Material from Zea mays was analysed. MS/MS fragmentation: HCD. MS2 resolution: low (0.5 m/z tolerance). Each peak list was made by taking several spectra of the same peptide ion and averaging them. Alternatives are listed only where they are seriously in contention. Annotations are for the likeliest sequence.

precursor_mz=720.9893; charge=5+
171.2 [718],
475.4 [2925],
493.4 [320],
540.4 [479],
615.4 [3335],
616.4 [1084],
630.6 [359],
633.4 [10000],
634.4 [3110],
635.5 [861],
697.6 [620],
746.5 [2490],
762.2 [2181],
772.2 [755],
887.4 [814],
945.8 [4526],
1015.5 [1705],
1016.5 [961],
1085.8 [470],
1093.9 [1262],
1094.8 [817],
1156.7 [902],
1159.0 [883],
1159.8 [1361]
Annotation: 475.4 y5 | 615.4 y7-18 | 633.4 y7 | 634.4 y7 isotope | 746.5 y8 | 762.2 b13-18^2 | 945.8 b16^2 | 1015.5 b8 | 1016.5 b8 isotope | 1093.9 b19-18^2 | 1156.7 y12
Top hit: KPWAHEHEPLTTLYDAVQSIKPTVLIGTSGVGR
P(correct): 0.60
Alternative assignments: n/a